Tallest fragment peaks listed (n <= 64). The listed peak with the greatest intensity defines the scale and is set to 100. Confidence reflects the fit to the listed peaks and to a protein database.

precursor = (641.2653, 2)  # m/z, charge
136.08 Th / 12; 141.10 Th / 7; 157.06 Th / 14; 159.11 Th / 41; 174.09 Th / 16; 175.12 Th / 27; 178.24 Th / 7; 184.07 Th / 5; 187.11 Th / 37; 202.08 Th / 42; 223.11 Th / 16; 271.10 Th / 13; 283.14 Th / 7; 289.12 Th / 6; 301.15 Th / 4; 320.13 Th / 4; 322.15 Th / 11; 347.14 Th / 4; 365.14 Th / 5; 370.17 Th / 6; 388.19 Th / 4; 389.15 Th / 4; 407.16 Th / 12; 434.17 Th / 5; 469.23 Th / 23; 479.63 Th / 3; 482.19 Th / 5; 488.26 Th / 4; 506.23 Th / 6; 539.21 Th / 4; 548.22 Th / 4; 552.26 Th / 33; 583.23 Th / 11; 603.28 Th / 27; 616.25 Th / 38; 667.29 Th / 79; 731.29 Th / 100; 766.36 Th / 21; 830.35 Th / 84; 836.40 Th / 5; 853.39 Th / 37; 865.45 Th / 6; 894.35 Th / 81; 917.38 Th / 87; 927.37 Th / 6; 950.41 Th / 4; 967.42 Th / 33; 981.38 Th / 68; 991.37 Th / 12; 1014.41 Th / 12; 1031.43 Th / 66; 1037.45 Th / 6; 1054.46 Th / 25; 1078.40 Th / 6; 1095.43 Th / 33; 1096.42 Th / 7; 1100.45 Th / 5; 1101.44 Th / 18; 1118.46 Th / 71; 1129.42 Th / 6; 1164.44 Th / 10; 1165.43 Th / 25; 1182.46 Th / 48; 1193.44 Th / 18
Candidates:
  VSNSYDM[Oxidation]FM[Oxidation]R, probability 0.99
Precursor mass error: -0.4 ppm
Share of listed intensity explained: 77%
Bond coverage: 9 of 9
Order not fixed by the main ion series: none
Assignments:
* 731.29 = y_5
* 917.38 = y_7-CH4SO
* 830.35 = y_6-CH4SO
* 894.35 = y_6
* 667.29 = y_5-CH4SO
* 1118.46 = y_9-CH4SO
* 981.38 = y_7
* 1031.43 = y_8-CH4SO
* 1182.46 = y_9
* 202.08 = internal SN
* 159.11 = a_2
* 616.25 = y_4
* 187.11 = b_2
* 552.26 = y_4-CH4SO
* 1095.43 = y_8
* 175.12 = y_1
* 1165.43 = y_9-NH3
* 469.23 = y_3
* 174.09 = internal SN-CO
* 271.10 = internal SNS-H2O
* 136.08 = Imm-Y
* 322.15 = y_2
* 583.23 = y_9-NH3(2+)
* 1164.44 = y_9-H2O
* 283.14 = b_3-H2O
* 289.12 = internal SNS
* 370.17 = b_4-H2O
* 1078.40 = y_8-NH3
* 365.14 = internal NSY
* 184.07 = internal SN-H2O
* 482.19 = y_7-H2O(2+)
* 548.22 = y_8(2+)
* 539.21 = y_8-H2O(2+)
* 388.19 = b_4
* 347.14 = internal NSY-H2O
* 301.15 = b_3

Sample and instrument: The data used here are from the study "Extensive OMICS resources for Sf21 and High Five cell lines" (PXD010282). Species listed for the study: Spodoptera frugiperda and Trichoplusia ni. The sample: strain: High Five; material: cells; extract: tryptic peptides, high pH reversed-phase prefractionated; method: MaxQuant Andromeda peak list, HCD FTMS. Protease for the digest: trypsin. Peaks come from MaxQuant's processed lists, in which most multiply charged fragments are given as 1+.